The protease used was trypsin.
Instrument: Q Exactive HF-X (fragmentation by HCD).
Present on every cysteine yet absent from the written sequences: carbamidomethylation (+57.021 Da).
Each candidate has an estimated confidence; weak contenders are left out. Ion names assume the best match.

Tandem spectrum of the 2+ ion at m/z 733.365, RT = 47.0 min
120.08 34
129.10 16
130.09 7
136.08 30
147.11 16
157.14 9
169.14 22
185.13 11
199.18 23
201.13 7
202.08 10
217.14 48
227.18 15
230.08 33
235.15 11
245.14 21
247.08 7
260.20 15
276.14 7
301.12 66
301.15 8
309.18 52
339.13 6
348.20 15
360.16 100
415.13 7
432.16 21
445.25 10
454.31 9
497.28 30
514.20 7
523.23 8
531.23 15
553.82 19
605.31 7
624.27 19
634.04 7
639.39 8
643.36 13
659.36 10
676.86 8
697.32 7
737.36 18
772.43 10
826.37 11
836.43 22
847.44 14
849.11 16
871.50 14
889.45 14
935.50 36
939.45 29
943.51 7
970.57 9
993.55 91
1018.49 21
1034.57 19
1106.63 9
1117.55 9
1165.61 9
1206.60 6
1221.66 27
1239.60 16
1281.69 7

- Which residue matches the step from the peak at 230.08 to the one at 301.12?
  That is a gap of 71.04, so it matches alanine (A) (residue mass 71.04).

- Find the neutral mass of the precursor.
  With 1.00728 as the proton mass, (m/z − 1.00728) × 2 = 1464.715 Da.

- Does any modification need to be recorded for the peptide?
  Yes, this peptide has oxidation on M11.

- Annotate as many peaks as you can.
  - 129.10: y1-H2O+
- 130.09: y1-NH3+
- 147.11: y1+
- 202.08: a2+
- 230.08: b2+
- 301.12: b3+
- 415.13: b4-NH3+
- 432.16: b4+
- 514.20: b5-NH3+
- 523.23: y4+
- 531.23: b5+
- 624.27: y5+
- 737.36: y6+
- 772.43: y7-CH4SO+
- 836.43: y7+
- 871.50: y8-CH4SO+
- 935.50: y8+
- 943.51: b9+
- 970.57: y9-CH4SO+
- 1034.57: y9+
- 1165.61: y10+

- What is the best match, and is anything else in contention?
  DNAMVVVITNM(ox)DK
How sure: almost certain
Likely also present: IMDLPQEHLEIK (2+), giving b2+ 245.14, y2+ 260.20, b3+ 360.16, y5+ 639.39, y8+ 993.55, y9+ 1106.63, b10+ 1206.60, y10+ 1221.66